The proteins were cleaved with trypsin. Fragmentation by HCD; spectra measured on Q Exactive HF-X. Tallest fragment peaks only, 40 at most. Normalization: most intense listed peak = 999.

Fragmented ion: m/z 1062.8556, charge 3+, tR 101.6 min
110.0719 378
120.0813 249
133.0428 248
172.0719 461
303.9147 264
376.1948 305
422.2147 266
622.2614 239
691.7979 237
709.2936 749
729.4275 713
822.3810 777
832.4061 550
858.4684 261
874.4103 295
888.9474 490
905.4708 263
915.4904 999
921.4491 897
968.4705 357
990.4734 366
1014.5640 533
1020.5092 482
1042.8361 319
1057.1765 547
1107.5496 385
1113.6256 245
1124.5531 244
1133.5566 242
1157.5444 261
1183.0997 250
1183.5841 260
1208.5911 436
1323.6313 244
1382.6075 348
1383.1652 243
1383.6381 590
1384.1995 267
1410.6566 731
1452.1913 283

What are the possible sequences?
[Carbamyl]-QIHEEEIRELQSQISDTSVVLSMDNSR
Confidence: probable
Also possible: none found

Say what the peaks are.
110.07: immonium H
172.07: b1
376.19: y3
422.21: b3
622.26: y5
709.29: y6
822.38: y7
832.41: b13^2
888.95: b14^2
921.45: y8
1020.51: y9
1057.18: parent-NH3^3
1107.55: y10
1124.55: b19-H2O^2
1133.56: b19^2
1183.10: b20^2
1208.59: y11
1323.63: y12
1383.17: y24^2
1410.66: y13